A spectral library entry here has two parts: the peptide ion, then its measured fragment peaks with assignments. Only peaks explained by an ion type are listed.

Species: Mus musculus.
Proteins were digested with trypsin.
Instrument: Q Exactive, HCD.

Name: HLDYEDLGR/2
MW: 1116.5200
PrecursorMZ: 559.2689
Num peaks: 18
84.045 11 immonium E-H2O
86.097 64 immonium L/I
88.039 12 immonium D
102.055 11 immonium E
110.071 100 immonium H
136.076 28 immonium Y
143.118 5 LG-CO internal
158.092 6 y1-NH3
171.113 9 LG internal
175.119 17 y1
223.155 42 a2
251.150 34 b2
345.224 20 y3
348.167 5 b3-H2O
550.264 6 precursor-H2O²⁺
752.364 12 y6
867.386 37 y7
980.464 19 y8
Estimated confidence: 0.99

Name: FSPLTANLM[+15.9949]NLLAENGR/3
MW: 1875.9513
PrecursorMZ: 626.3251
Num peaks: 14
158.092 6 y1-NH3
175.119 17 y1
207.113 24 a2
232.140 13 y2
235.108 14 b2
346.182 23 y3
475.227 31 y4
497.271 7 PLTAN internal
546.263 100 y5
610.356 10 PLTANL internal
617.335 6 b6
659.347 89 y6
772.437 8 y7
886.475 18 y8
Estimated confidence: 0.99

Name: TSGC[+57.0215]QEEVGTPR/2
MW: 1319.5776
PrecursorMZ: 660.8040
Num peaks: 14
133.043 63 immonium C(cam)
161.092 45 a2
175.119 100 y1
189.088 32 b2
228.098 31 b3-H2O
272.172 96 y2
412.225 31 y4-H2O
430.239 92 y4
529.307 54 y5
601.277 33 y11-H2O²⁺
610.279 31 y11²⁺
787.392 82 y7
915.448 69 y8
1132.508 33 y10
Estimated confidence: 0.99

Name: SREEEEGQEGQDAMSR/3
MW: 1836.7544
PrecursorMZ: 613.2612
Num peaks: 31
175.119 40 y1
186.088 48 GQ internal
227.115 10 b2-NH3
241.082 26 EE-H2O internal
244.143 9 b2
259.093 14 EE internal
262.152 48 y2
286.151 9 RE internal
297.120 17 EGQ-H2O internal
315.131 10 EGQ internal
345.154 8 y6-H2O²⁺
380.660 8 b6²⁺
393.193 38 y3
409.173 9 b7²⁺
464.231 65 y4
502.222 38 b4
579.256 73 y5
631.270 47 b5
707.314 30 y6
732.315 22 a6
747.314 10 y7-NH3
760.314 83 b6
764.338 100 y7
789.338 12 a7
817.330 39 b7
875.371 10 y8-H2O
893.376 53 y8
917.401 21 a8
945.392 59 b8
1046.447 13 a9
1074.438 22 b9
Estimated confidence: 0.99

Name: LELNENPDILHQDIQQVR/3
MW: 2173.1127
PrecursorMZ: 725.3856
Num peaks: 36
175.120 17 y1
200.139 5 LN-CO internal
201.124 14 DI-CO internal
212.103 6 NP internal
213.087 12 PD internal
215.139 76 a2
226.082 7 NE-H2O internal
228.135 19 LN internal
229.119 12 DI internal
243.134 100 b2
244.093 18 NE internal
326.171 11 PDI internal
339.167 7 ELN-H2O internal
356.220 6 b3
357.178 10 ELN internal
358.136 6 NEN internal
512.271 16 y8²⁺
530.303 10 y4
625.357 6 y10²⁺
625.858 7 y10²⁺+i
643.391 18 y5
722.891 5 y12-NH3²⁺
731.395 68 y12²⁺
758.413 21 y6
779.899 7 y13-NH3²⁺
788.419 38 y13²⁺
843.926 10 y14-H2O²⁺
852.944 20 y14²⁺
886.478 27 y7
901.446 9 y15-NH3²⁺
909.960 38 y15²⁺
966.499 42 y16²⁺
1021.485 6 b9-NH3
1023.535 45 y8
1136.616 25 y9
1461.784 13 y12
Estimated confidence: 0.99